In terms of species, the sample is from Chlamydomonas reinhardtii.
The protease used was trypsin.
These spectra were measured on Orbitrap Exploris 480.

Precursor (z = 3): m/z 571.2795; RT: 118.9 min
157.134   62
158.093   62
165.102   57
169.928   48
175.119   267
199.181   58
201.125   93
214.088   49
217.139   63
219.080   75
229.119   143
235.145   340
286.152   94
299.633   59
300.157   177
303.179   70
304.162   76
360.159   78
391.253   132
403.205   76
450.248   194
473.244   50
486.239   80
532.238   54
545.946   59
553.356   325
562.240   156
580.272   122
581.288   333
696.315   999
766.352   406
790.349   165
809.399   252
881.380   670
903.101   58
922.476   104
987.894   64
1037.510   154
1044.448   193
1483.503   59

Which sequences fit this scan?
- LADMMIDLIDMFQR - 0.99

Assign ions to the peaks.
696.315 y5; 581.288 y4; 175.119 y1; 809.399 y6; 450.248 y3; 300.157 b3; 790.349 b7; 562.240 b5; 1037.510 y8; 229.119 internal-ID; 922.476 y7; 286.152 y2-NH3; 201.125 internal-ID-CO; 360.159 internal-MID; 303.179 y2; 157.134 a2; 158.093 y1-NH3; 473.244 internal-MIDL
Probable co-eluting peptide: VYDWFEER [z=2] - 304.162 y2; 580.272 y4; 766.352 y5; 881.380 y6; 1044.448 y7